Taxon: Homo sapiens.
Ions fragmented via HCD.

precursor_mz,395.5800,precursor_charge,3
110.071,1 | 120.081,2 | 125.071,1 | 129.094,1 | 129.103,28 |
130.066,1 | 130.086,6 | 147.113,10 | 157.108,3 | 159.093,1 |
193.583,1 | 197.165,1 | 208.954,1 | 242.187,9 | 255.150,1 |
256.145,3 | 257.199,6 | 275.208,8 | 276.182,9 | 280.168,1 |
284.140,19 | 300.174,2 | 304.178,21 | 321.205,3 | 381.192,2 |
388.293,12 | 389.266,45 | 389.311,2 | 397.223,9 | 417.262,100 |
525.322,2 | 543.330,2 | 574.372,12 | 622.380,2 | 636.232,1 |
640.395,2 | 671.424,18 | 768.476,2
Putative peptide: RFIPPWLKK, 0.99
Modified residues: none; Chemical formula: C60H93N15O10; Calculated monoisotopic mass: 1183.7230 Da; Precursor error: -4.1 ppm; Explained intensity: 93%; Bonds covered: 7 of 8; Protein: Band 4.1-like protein 2 (EPB41L2, O43491); Observed mass: 1183.718 Da; Order not fixed by the main ion series: R1-F2
Annotation:
  417.262 b(3)
  389.266 a(3)
  129.103 y(1)-H2O
  304.178 b(2)
  284.140 int PW
  671.424 y(5)
  388.293 y(3)
  574.372 y(4)
  147.113 y(1)
  276.182 a(2)
  242.187 int LK
  397.223 int PWL
  275.208 y(2)
  130.086 y(1)-NH3
  257.199 y(2)-H2O
  256.145 int PW-CO
  381.192 int PPW
  768.476 y(6)
  120.081 immonium F
  525.322 int PWLK
  159.093 immonium W